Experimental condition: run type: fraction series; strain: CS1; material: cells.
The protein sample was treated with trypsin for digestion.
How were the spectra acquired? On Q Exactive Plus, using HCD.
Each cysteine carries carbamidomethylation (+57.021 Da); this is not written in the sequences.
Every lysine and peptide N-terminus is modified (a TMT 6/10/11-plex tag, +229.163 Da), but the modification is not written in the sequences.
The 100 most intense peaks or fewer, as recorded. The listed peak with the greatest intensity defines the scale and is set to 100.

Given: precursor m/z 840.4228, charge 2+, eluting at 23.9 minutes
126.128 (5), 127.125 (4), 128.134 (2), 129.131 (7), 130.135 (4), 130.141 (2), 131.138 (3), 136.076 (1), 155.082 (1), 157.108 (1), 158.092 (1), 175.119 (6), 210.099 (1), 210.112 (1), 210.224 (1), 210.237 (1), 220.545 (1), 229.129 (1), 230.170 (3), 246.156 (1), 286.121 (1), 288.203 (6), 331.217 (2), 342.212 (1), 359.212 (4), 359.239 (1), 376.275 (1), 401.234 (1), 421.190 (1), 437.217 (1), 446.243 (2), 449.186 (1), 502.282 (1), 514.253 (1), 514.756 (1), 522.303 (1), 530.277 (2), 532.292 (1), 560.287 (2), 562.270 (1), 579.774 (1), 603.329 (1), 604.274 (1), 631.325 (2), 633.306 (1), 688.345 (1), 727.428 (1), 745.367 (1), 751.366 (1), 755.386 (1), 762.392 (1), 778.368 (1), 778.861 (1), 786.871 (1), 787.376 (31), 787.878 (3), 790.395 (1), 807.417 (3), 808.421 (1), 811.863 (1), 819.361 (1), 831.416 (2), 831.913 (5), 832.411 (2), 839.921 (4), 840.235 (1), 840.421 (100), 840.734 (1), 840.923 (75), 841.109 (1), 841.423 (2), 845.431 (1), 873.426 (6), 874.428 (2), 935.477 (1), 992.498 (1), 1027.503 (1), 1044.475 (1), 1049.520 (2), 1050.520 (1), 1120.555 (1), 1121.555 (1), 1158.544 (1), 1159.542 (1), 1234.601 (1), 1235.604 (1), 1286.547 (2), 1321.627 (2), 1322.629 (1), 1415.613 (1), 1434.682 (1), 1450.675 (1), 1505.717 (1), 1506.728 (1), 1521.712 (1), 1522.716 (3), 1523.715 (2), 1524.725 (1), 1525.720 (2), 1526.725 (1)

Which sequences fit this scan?
ESNAGGQPGMYLAR, probability 0.99

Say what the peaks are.
175.119 y1, 246.156 y2, 359.239 y3, 522.303 y4, 807.417 y7, 935.477 y8, 992.498 y9, 1049.520 y10, 1120.555 y11, 1234.601 y12, 359.212 b1, 446.243 b2, 560.287 b3, 631.325 b4, 688.345 b5, 745.367 b6, 873.426 b7, 1027.503 b9, 1158.544 b10, 1434.682 b12, 1505.717 b13, 157.108 y1-H2O, 158.092 y1-NH3, 229.129 y2-NH3, 342.212 y3-NH3, 790.395 y7-NH3, 331.217 a1, 532.292 a3, 603.329 a4, 845.431 a7, 831.416 p-H2O++, 831.913 p-NH3++, 840.421 p++, 155.082 int(PG), 286.121 int(PGM), 449.186 int(PGMY), 562.270 int(PGMYL), 633.306 int(PGMYLA), 136.076 Imm-Y, 230.170 intact tag, 126.128 reporter, 127.125 reporter, 128.134 reporter, 129.131 reporter, 130.135 reporter, 130.141 reporter, 131.138 reporter, 808.421 y7 isotope, 832.411 p-NH3++ isotope, 840.923 p++ isotope, 841.423 p++ 2nd isotope, 874.428 b7 isotope, 1050.520 y10 isotope, 1121.555 y11 isotope, 1159.542 b10 isotope, 1235.604 y12 isotope, 1506.728 b13 isotope

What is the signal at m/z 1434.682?
Peak at m/z 1434.682, assigned b12: the first 12 residues (ESNAGGQPGMYL), charge 1+.

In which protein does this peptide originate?
Aldehyde ferredoxin oxidoreductase (DQK91_14670, A0A6P1ZDK1), residues 87 to 100.

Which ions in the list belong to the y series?
y1, y2, y3, y4, y7, y8, y9, y10, y11 and y12.